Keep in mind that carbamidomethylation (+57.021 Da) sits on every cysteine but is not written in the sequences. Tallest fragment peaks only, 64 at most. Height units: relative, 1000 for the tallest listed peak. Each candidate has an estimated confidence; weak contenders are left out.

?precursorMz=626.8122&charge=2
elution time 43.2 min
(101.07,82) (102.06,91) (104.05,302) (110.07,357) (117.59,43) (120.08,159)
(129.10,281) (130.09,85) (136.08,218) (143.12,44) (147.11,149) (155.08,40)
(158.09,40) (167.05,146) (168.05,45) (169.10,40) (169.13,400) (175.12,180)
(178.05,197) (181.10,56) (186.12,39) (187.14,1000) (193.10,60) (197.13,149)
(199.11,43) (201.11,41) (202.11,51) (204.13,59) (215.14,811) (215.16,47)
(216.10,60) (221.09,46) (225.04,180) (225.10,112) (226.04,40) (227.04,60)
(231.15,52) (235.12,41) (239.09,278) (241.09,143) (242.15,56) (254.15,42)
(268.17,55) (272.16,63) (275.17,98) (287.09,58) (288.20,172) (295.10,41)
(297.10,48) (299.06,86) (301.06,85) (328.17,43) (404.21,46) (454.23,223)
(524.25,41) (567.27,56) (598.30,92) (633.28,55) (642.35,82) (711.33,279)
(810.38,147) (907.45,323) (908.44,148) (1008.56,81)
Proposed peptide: TLMPVGSYEAGK - 99%
Mods: none
Precursor mass error: -5.6 ppm
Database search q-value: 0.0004
Protein: Sulfatase-modifying factor enzyme-like domain-containing protein (NITMOv2_4526, A0A0K2GIZ1)
Protein positions: 180-191
Protein's organism: Nitrospira moscoviensis
Measured neutral mass: 1251.610 Da
Residues the ladder does not order: T1-L2, P4-V5, G6-S7
Peaks accounted for: y1 (147.11) | y2 (204.13) | y3 (275.17) | y4 (404.21) | y5 (567.27) | y7 (711.33) | y9 (907.45) | y9(2+) (454.23) | b2 (215.14) | y1-H2O (129.10) | y1-NH3 (130.09) | y2-H2O (186.12) | b2-H2O (197.13) | b3-H2O (328.17) | a2 (187.14) | internal PVGSYE (633.28) | immonium E (102.06) | immonium M (104.05) | immonium Y (136.08)

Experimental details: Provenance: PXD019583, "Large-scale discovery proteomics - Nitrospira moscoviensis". The analysed material came from Nitrospira moscoviensis. The sample: run type: fraction series; strain: M-1; genome: NZ_CP011801.1; material: cells; medium: NOB mineral salts medium with nitrite; setting: membrane bioreactor, steady state; extract: soluble protein fraction, high pH reversed-phase fractionated; fraction: high pH fraction 3. Proteins were subjected to digestion with trypsin. The instrument in this experiment was Q Exactive.